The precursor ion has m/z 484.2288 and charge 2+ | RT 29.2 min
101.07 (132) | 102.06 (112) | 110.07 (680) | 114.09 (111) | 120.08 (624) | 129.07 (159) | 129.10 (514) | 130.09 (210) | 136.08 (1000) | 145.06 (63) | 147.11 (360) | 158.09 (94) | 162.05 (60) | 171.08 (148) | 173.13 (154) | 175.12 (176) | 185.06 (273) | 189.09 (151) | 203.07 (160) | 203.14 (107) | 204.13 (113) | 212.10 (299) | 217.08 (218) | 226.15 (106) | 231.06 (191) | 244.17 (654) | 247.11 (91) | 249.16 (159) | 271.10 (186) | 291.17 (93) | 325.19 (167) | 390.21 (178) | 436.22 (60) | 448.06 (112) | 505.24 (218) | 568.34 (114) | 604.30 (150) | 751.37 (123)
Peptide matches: {"TDFVDQSR": 0.99}
Formula: C40H62N12O16 | Error: +2.5 ppm | Share of listed intensity explained: 24% | Bonds covered: 5 of 7 | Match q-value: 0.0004 | Protein match: Sushi, nidogen and EGF-like domain-containing protein 1 (SNED1, F6RXB8) | Location: 962-969
Ions assigned:
  101.07 immonium Q
  120.08 immonium F
  158.09 y1-NH3+
  175.12 y1+
  189.09 a2+
  217.08 b2+
  390.21 y3+
  505.24 y4+
  604.30 y5+
  751.37 y6+

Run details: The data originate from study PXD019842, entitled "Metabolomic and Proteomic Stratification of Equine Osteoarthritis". The sample was prepared from Equus caballus. Sample conditions: material: synovial fluid; extract: ProteoMiner depleted. Proteins were digested with trypsin. MS/MS acquired on Q Exactive.